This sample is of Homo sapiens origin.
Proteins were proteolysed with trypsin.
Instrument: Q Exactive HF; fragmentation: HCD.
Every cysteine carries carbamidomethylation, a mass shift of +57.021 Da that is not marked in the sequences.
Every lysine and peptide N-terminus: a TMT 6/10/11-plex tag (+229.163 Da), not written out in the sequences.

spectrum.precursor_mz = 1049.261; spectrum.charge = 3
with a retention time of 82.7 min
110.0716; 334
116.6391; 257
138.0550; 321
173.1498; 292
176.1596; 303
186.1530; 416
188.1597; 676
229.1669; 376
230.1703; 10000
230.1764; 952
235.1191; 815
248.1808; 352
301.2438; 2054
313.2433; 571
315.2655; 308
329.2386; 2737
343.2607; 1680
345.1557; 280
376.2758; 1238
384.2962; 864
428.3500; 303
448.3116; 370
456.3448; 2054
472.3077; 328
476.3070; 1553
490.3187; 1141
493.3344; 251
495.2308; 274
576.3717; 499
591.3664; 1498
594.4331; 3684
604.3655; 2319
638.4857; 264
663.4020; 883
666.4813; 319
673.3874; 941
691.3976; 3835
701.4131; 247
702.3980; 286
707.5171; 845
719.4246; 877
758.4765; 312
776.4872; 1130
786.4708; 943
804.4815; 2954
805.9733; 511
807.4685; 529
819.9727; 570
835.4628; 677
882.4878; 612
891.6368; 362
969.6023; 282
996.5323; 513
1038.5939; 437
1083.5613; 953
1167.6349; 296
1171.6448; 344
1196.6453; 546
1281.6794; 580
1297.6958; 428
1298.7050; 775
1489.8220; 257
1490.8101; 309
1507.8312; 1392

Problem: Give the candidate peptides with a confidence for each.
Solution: VFQSLPHENKPLTLSNYQTNK
How sure: 0.99

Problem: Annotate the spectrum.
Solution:
y1 376.2758
y2 490.3187
y3 591.3664
y4 719.4246
y5 882.4878
y6 996.5323
y7 1083.5613
y8 1196.6453
y9 1297.6958
y11 1507.8312
y16 2+ 1171.6448
b1 329.2386
b2 476.3070
b3 604.3655
b4 691.3976
b5 804.4815
b7 1038.5939
b8 1167.6349
b9 1281.6794
b10 2+ 819.9727
y2-H2O 472.3077
y4-H2O 701.4131
y4-NH3 702.3980
y11-H2O 1489.8220
y11-NH3 1490.8101
b4-H2O 673.3874
b5-H2O 786.4708
a1 301.2438
a2 448.3116
a3 576.3717
a4 663.4020
a5 776.4872
PH internal 235.1191
PHENK internal 835.4628
imm. H 110.0716
cleaved tag 230.1703

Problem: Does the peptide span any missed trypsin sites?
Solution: No.

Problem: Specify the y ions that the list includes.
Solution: y1, y2, y3, y4, y5, y6, y7, y8, y9, y11 and y16.